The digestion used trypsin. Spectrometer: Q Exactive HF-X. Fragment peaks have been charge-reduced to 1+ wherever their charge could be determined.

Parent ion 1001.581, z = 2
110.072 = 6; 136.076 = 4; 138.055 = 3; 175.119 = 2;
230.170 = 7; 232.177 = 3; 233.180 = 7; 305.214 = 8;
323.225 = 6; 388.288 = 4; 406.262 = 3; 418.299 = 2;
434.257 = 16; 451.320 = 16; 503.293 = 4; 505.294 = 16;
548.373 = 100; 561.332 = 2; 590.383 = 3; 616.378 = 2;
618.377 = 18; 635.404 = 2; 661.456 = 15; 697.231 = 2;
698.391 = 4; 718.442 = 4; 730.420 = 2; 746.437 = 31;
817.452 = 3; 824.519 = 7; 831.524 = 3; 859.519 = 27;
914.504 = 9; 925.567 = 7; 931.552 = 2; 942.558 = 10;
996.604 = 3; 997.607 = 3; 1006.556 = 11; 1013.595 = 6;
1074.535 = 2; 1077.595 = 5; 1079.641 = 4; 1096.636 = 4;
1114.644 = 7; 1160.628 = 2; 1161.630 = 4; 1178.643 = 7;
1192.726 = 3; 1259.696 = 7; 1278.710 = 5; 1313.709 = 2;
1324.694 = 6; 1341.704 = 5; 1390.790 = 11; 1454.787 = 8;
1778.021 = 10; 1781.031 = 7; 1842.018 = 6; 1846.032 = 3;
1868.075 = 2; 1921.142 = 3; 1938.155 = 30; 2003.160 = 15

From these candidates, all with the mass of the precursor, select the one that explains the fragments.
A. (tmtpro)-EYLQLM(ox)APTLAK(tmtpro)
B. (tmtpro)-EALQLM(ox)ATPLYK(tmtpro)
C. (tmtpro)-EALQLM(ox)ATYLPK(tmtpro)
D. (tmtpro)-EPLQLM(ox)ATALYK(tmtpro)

The answer is (tmtpro)-EALQLM(ox)ATYLPK(tmtpro), option C.

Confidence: 0.99
Ions assigned: imm. Y at 136.076; intact tag at 305.214; a1 at 406.262; b1 at 434.257; y1 at 451.320; b2 at 505.294; y2 at 548.373; a3 at 590.383; b3 at 618.377; y3 at 661.456; a4 at 718.442; b4 at 746.437; y4 at 824.519; a5 at 831.524; b5 at 859.519; y5 at 925.567; b6-CH4SO at 942.558; y6 at 996.604; y6 13C at 997.607; b6 at 1006.556; b7-CH4SO at 1013.595; b7 at 1077.595; y7-CH4SO at 1079.641; b8-CH4SO at 1114.644; b8-H2O at 1160.628; b8 at 1178.643; y8-CH4SO at 1192.726; a9 at 1313.709; b9 at 1341.704; b10-CH4SO at 1390.790; b10 at 1454.787